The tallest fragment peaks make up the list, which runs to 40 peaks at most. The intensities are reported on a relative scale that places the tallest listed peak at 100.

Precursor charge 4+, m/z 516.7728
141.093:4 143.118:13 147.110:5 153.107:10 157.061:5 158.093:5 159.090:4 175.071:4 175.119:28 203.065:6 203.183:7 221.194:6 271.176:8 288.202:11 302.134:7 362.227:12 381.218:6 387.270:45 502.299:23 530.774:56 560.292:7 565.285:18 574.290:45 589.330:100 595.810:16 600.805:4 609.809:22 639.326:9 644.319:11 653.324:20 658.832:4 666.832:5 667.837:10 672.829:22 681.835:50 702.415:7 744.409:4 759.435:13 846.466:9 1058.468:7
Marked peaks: 175.12 = y1+, 288.20 = y2+, 387.27 = y3+, 502.30 = y4+, 589.33 = y5+, 702.42 = y6+, 759.44 = y7+, 846.47 = y8+, 560.29 = y11++, 381.22 = b4++, 530.77 = b7++, 574.29 = b8++, 609.81 = b9++, 653.32 = b10++, 681.84 = b11++, 158.09 = y1-NH3+, 271.18 = y2-NH3+, 744.41 = b4-NH3+, 565.29 = b8-H2O++, 600.81 = b9-H2O++, 644.32 = b10-H2O++, 672.83 = b11-H2O++, 175.07 = internal SD-CO, 203.07 = internal SD, 302.13 = internal SDV, 159.09 = immonium W
Proposed peptide: [iTRAQ8plex]-GWGRPSDSASGISDVLR (prob. 0.99)
Calculated monoisotopic mass: 2063.0703 Da; Precursor mass error: -4.0 ppm; Explained intensity: 83%; Bond coverage: 12 of 16

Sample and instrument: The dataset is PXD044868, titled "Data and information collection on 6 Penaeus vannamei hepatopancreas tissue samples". Source organism: Penaeus vannamei. Sample details: material: hepatopancreas; treatment: white spot syndrome virus infection; time: 12 h post infection. Proteins were subjected to digestion with trypsin. Source instrument: Q Exactive HF.